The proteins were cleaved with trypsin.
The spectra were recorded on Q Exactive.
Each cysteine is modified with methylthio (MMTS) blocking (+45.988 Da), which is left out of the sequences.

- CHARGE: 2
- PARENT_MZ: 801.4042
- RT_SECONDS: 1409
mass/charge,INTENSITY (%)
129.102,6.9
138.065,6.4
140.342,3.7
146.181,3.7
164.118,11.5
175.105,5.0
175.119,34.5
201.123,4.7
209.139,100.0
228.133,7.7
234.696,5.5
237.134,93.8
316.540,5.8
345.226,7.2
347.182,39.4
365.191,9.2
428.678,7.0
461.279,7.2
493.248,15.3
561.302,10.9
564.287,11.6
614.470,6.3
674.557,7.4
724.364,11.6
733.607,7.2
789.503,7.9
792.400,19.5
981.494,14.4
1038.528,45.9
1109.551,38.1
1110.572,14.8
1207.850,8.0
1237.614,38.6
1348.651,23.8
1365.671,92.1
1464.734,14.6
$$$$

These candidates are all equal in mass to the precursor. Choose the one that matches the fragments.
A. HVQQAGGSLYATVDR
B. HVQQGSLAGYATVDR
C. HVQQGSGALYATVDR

Best fit: A

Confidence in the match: 0.99
Ion assignments: 175.119 = y1; 201.123 = internal-SL; 209.139 = a2; 228.133 = internal-VQ; 237.134 = b2; 347.182 = b3-H2O; 365.191 = b3; 493.248 = b4; 561.302 = y5; 564.287 = b5; 724.364 = y6; 792.400 = prec-H2O^2; 981.494 = y9; 1038.528 = y10; 1109.551 = y11; 1237.614 = y12; 1348.651 = y13-NH3; 1365.671 = y13; 1464.734 = y14